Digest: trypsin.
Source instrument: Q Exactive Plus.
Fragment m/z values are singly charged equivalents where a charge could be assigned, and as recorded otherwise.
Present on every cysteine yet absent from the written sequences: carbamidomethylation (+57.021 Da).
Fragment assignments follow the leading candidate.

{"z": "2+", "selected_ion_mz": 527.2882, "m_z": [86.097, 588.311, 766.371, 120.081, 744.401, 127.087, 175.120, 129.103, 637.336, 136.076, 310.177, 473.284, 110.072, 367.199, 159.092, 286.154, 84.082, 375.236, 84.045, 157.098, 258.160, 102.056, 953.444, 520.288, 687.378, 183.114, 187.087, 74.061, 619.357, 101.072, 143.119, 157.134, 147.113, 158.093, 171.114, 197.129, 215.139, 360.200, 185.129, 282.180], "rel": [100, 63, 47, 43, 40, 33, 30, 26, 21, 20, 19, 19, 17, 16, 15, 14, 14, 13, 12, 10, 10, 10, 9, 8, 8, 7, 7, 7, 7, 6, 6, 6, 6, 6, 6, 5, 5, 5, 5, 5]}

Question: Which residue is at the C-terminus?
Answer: R (arginine).

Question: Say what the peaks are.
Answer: 86.097 is imm. L/I, 588.311 is y5, 744.401 is y7, 175.120 is y1, 129.103 is internal VG-CO, 310.177 is b3, 473.284 is y4, 367.199 is b4, 84.045 is a1, 157.098 is internal VG, 687.378 is y6, 183.114 is a2, 101.072 is imm. Q, 158.093 is y1-NH3, 360.200 is y3, 282.180 is a3

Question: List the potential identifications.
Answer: [Gln->pyro-Glu]-QVVGVDINAR, 0.99

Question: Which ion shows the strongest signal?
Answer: At m/z 86.097: imm. L/I, corresponding to the immonium ion of leucine or isoleucine.

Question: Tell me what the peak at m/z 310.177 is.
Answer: It is b3 at m/z 310.177: the first 3 residues (QVV), charge 1+.

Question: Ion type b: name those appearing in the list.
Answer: b3 and b4.